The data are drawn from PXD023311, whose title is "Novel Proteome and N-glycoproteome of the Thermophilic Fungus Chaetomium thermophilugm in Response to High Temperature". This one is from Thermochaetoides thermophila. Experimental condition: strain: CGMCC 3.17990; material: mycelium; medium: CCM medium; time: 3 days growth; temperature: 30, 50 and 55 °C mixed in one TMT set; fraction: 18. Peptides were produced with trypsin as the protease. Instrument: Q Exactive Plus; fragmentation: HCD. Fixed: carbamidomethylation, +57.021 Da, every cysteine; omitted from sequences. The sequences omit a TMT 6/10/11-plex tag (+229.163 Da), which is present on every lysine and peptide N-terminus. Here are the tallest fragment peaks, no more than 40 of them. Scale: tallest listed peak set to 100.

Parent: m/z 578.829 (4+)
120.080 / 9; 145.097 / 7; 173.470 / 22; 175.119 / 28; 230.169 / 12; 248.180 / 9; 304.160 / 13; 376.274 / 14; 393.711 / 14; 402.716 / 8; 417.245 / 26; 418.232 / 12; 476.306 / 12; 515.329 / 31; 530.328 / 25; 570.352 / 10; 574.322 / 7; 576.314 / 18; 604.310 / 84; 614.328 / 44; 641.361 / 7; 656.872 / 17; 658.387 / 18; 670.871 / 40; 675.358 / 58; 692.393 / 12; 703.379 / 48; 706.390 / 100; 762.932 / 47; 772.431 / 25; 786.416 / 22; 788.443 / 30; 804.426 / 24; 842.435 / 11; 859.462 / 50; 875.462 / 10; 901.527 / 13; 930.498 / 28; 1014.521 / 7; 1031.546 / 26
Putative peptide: LTAERPDTNLAIICGAVIR [good]
Elemental formula: C97[13C]4H175N28[15N]O30S
Monoisotopic mass: 2311.2885 Da
Backbone bonds with an ion: 6 of 18
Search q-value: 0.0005
Protein match: Acetyl-CoA carboxylase-like protein (CTHT_0021690, G0S3L5)
Organism: Chaetomium thermophilum
Observed mass: 2311.287 Da
Assignments:
mz,ion
175.119,y(1)
675.358,y(6)
788.443,y(7)
901.527,y(8)
614.328,b(9)^2
670.871,b(10)^2
706.390,b(11)^2
762.932,b(12)^2
574.322,parent-H2O^4
230.169,whole tag